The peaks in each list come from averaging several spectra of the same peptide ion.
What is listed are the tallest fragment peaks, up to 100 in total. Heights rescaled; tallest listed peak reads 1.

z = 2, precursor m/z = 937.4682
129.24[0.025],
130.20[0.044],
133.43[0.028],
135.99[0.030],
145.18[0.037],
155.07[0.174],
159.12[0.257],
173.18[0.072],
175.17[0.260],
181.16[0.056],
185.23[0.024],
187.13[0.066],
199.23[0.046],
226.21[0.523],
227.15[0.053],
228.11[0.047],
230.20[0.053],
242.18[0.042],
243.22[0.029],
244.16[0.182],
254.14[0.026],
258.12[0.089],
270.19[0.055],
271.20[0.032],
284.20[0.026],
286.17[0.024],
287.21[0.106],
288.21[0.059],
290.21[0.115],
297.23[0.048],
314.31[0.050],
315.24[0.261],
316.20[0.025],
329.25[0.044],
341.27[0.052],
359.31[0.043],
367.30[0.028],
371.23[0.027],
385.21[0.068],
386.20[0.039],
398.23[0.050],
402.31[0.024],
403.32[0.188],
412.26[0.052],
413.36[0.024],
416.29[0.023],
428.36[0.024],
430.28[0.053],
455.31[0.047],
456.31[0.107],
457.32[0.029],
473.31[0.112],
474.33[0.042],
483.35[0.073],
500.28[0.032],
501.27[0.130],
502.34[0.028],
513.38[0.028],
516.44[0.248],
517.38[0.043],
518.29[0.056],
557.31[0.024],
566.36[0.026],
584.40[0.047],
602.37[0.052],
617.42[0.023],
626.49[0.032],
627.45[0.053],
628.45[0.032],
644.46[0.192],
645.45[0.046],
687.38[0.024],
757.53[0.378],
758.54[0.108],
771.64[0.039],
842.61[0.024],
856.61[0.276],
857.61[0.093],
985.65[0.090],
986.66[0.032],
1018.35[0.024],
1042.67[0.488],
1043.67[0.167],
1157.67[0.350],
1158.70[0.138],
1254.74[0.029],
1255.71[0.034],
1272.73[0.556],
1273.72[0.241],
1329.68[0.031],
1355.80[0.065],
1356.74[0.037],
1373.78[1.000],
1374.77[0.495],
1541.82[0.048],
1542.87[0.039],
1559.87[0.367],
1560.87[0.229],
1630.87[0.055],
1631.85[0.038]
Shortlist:
- ATAAWTDDGEVLQLLDR - 99%
Mods: none; Bond coverage: 15 of 16; Order not fixed by the main ion series: A1-T2
Peaks accounted for: {"145.18": "a2", "155.07": "b2-H2O", "159.12": "imm(W)", "173.18": "b2", "175.17": "y1", "226.21": "b3-H2O", "244.16": "b3", "287.21": "a4", "290.21": "y2", "297.23": "b4-H2O", "315.24": "b4", "385.21": "y3-H2O", "403.32": "y3", "473.31": "a5", "483.35": "b5-H2O", "501.27": "b5", "502.34": "b5 13C", "516.44": "y4", "517.38": "y4 13C", "584.40": "b6-H2O", "602.37": "b6", "626.49": "y5-H2O", "627.45": "y5-NH3", "644.46": "y5", "645.45": "y5 13C", "687.38": "y12++", "757.53": "y6", "758.54": "y6 13C", "856.61": "y7", "857.61": "y7 13C", "985.65": "y8", "986.66": "y8 13C", "1018.35": "b10", "1042.67": "y9", "1043.67": "y9 13C", "1157.67": "y10", "1158.70": "y10 13C", "1254.74": "y11-H2O", "1255.71": "y11-NH3", "1272.73": "y11", "1273.72": "y11 13C", "1355.80": "y12-H2O", "1373.78": "y12", "1374.77": "y12 13C", "1541.82": "y13-H2O", "1559.87": "y13", "1560.87": "y13 13C", "1630.87": "y14", "1631.85": "y14 13C"}

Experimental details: Taxon: Zea mays. Fragmented by HCD. Fragments were measured at unit resolution, so match them within 0.5 m/z.